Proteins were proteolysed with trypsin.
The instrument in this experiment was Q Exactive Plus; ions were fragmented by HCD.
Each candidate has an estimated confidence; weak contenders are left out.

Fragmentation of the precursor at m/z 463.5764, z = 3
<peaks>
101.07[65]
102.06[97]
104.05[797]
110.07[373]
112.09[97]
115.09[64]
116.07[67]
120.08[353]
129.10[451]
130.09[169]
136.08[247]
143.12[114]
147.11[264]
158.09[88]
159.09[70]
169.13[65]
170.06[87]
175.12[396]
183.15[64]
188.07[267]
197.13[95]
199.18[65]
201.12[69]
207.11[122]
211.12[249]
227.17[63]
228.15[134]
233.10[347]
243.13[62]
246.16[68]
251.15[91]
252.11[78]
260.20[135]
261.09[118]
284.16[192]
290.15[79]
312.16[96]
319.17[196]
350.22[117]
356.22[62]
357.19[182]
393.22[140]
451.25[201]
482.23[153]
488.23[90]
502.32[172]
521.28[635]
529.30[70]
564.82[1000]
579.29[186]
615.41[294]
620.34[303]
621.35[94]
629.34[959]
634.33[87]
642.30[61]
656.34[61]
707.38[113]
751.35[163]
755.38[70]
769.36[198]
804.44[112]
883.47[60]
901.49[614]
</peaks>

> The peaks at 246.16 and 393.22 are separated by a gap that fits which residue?
The interval measures 147.06 and matches phenylalanine (F), residue mass 147.07.

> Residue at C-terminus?
R, arginine.

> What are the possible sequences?
MEARPPSVGAFAR
Certainty: 99%
Alternative assignments: nothing close

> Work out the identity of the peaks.
| m/z | ion |
|---|---|
| 102.06 | imm. E |
| 104.05 | imm. M |
| 112.09 | imm. R-NH3 |
| 120.08 | imm. F |
| 158.09 | y1-NH3 |
| 175.12 | y1 |
| 228.15 | y2-H2O |
| 233.10 | a2 |
| 246.16 | y2 |
| 261.09 | b2 |
| 284.16 | PSV internal |
| 290.15 | AFA internal |
| 357.19 | EAR internal |
| 393.22 | y3 |
| 451.25 | y9++ |
| 488.23 | b4 |
| 521.28 | y5 |
| 529.30 | y10++ |
| 564.82 | y11++ |
| 620.34 | y12-H2O++ |
| 629.34 | y12++ |
| 707.38 | y7 |
| 751.35 | b7-H2O |
| 769.36 | b7 |
| 804.44 | y8 |
| 883.47 | y9-H2O |
| 901.49 | y9 |